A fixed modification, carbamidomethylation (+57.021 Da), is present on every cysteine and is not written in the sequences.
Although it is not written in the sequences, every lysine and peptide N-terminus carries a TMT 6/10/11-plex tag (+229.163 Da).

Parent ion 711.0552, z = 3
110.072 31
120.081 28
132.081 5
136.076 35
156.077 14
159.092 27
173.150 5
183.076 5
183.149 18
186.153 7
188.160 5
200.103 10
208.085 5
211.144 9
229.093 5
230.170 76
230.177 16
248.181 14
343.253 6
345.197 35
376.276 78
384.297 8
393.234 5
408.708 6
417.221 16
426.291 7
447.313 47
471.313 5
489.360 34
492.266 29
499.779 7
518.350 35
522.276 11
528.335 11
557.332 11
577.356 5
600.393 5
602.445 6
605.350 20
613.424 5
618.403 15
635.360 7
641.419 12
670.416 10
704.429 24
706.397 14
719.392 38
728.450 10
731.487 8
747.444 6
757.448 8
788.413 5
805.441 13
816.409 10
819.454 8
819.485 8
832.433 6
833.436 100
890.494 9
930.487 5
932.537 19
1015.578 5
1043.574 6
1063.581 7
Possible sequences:
- LQGISFGMYSAEELK	firm, 99%
Mods: only the fixed ones
Elemental formula: C91[13C]8H157N19[15N]2O28S
Theoretical neutral mass: 2130.1437 Da
Share of listed intensity explained: 33%
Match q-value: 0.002
From protein: DNA-directed RNA polymerase I subunit RPA1 (POLR1A, O95602)
Protein's organism: Homo sapiens
Order not fixed by the main ion series: F6-G7, Y9-A11
Assigned peaks:
Imm-F	120.081
Imm-Y	136.076
cleaved tag	230.170
b1	343.253
y1	376.276
b2	471.313
y2	489.360
b3	528.335
y3-18	600.393
a4	613.424
y3	618.403
b4	641.419
b5	728.450
y4	747.444
b7	932.537
b8	1063.581
Looks chimeric with: YELALILK/2 at m/z 710.96, with b2 522.276, y3 602.445, b3 635.360, b4 706.397, b5 819.485

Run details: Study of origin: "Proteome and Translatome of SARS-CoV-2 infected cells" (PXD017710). The sample derives from Homo sapiens. The enzyme used for digestion was trypsin. Acquisition details: instrument Q Exactive HF, fragmentation HCD.